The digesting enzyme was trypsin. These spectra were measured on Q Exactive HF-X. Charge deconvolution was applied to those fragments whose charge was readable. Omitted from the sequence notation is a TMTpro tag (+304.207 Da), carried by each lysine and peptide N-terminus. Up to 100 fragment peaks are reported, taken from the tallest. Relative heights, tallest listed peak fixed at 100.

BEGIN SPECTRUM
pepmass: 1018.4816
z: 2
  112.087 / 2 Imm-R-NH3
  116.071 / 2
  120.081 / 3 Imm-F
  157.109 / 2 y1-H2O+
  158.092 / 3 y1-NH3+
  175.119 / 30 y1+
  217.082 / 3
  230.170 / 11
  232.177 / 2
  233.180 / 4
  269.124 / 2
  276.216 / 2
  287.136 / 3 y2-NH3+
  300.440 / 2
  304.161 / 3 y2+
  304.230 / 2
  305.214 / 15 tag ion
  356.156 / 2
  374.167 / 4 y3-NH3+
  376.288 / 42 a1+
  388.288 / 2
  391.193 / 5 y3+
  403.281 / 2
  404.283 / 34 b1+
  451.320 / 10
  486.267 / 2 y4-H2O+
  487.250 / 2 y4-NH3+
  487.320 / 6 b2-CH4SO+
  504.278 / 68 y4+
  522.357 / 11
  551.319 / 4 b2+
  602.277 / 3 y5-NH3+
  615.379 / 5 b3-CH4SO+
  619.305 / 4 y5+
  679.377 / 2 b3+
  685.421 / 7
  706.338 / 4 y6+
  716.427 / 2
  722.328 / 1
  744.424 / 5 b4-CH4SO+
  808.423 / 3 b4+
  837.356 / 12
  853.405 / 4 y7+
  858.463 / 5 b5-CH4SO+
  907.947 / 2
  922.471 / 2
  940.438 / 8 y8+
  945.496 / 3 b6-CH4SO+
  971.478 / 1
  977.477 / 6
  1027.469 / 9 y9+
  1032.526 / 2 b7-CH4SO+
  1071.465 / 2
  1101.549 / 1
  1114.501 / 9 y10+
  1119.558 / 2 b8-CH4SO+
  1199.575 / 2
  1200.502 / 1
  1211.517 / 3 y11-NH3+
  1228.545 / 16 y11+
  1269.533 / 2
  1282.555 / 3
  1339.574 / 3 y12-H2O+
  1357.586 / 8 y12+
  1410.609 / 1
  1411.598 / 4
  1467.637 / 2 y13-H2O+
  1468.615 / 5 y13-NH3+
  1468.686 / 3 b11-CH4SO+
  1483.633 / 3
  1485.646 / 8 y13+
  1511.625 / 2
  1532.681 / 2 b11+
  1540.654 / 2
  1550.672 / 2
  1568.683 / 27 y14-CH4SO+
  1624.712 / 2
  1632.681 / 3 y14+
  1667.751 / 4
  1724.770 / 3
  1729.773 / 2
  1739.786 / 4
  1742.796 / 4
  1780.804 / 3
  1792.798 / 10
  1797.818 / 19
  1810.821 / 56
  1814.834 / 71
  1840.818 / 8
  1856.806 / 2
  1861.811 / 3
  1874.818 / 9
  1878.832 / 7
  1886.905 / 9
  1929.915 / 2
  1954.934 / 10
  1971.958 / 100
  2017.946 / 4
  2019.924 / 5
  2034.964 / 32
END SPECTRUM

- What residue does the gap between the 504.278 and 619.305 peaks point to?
  Gap of 115.027 observed, consistent with residue mass 115.027 for aspartate (D).

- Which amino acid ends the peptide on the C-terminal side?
  R, arginine.

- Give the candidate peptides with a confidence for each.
  VM(+15.99)QENSSSFSDLSER - 0.99